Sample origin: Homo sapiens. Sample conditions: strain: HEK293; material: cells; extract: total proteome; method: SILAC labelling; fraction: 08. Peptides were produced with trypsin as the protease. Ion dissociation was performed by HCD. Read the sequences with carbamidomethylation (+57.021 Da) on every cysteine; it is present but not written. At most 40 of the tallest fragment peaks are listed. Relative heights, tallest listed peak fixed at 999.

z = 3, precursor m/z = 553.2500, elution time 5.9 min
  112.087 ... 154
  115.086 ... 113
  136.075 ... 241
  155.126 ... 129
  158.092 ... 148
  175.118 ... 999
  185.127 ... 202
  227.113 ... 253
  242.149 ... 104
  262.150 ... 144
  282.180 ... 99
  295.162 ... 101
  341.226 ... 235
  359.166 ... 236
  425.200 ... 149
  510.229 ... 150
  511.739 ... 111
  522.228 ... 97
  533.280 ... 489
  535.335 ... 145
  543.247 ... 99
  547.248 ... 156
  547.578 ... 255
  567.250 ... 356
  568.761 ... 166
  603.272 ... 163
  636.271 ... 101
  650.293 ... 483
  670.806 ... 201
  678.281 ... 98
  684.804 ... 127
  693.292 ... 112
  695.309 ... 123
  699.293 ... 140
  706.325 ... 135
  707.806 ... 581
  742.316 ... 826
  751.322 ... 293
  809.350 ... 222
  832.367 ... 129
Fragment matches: 112.087 (immonium R-NH3) | 136.075 (immonium Y) | 158.092 (y1-NH3) | 175.118 (y1) | 227.113 (b2-NH3) | 359.166 (b3) | 425.200 (b7²⁺) | 510.229 (y4) | 511.739 (y9²⁺) | 522.228 (b4) | 547.248 (prec-H2O³⁺) | 547.578 (prec-NH3³⁺) | 567.250 (y5) | 568.761 (y10²⁺) | 603.272 (b11²⁺) | 636.271 (b5) | 650.293 (y11²⁺) | 678.281 (y6-NH3) | 684.804 (b12²⁺) | 693.292 (b6) | 695.309 (y6) | 699.293 (y12-NH3²⁺) | 707.806 (y12²⁺) | 742.316 (b13²⁺) | 809.350 (y7) | 832.367 (b7-NH3)
Interpretation: SRDYNGRNQGGYDR (0.99)
PTMs: none
Elemental formula: C66H100N26O25
Error: -4.3 ppm
Intensity explained: 73%
Backbone bonds with an ion: 12 of 13
Protein match: RNA-binding protein 3 (RBM3, P98179)
Position in protein: 132-145